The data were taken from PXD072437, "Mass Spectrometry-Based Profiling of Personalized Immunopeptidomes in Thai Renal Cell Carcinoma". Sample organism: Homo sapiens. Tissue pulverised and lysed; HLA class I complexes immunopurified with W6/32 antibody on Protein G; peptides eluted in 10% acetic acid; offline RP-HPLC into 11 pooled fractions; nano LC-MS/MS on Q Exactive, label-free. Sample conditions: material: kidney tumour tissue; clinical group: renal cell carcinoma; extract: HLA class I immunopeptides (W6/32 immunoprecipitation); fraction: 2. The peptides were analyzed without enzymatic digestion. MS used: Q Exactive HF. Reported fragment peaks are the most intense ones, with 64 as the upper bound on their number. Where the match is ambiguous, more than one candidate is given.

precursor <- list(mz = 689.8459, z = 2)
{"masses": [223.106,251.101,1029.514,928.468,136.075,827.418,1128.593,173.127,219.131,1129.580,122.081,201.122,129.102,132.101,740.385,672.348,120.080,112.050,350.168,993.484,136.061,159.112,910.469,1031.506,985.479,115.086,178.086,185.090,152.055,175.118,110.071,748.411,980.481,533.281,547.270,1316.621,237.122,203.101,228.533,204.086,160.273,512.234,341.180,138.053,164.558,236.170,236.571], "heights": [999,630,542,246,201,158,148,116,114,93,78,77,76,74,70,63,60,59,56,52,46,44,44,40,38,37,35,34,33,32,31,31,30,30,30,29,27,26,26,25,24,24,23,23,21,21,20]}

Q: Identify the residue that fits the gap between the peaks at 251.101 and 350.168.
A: Here the gap is 99.067, a match for valine (V) with its residue mass of 99.068.

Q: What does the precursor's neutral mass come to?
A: Using (m/z − 1.00728) × 2, the mass is 1377.677 Da.

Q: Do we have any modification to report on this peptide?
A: No, none.

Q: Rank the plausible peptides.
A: SYVTTSTRTYSL
Chance of being right: 0.99
Competing matches: none found

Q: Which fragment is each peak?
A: 223.106 a2, 251.101 b2, 1029.514 y9, 928.468 y8, 136.075 immonium Y, 827.418 y7, 1128.593 y10, 219.131 y2, 201.122 y2-H2O, 132.101 y1, 740.385 y6, 350.168 b3, 185.090 internal-TT-H2O, 203.101 internal-TT

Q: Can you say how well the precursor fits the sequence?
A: Referenced to the computed m/z of 689.8461, the error is -0.3 ppm.